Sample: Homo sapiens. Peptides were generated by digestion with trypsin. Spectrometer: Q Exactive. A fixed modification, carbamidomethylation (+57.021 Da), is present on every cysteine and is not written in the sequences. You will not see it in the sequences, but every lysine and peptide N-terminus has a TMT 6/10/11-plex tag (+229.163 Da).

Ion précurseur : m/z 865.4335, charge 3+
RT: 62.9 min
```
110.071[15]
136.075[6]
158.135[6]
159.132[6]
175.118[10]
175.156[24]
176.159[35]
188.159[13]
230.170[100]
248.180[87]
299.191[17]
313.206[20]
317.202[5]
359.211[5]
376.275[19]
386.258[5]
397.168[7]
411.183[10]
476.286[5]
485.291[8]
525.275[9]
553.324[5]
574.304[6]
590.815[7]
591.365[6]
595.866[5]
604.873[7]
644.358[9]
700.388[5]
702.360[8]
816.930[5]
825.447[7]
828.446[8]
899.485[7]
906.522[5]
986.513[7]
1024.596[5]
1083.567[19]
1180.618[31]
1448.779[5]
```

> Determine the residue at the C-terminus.
Arginine [R].

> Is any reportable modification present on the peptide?
Yes. Modification(s): phosphorylation on T1 and phosphorylation on S5.

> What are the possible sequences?
1) T[Phospho]PKDS[Phospho]PGIPPSAGAHQLFR - confident

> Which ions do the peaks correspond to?
immonium H = 110.071 | y1 = 175.118 | whole tag = 230.170 | b1 = 411.183 | b5-H3PO4²⁺ = 525.275 | y11²⁺ = 590.815 | y5 = 700.388 | y7 = 828.446 | y8 = 899.485 | y9 = 986.513 | y10 = 1083.567 | y11 = 1180.618

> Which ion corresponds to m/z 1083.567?
The annotation at m/z 1083.567 is y10, which stands for the last 10 residues (PSAGAHQLFR), charge 1+.

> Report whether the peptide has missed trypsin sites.
1, located after K3.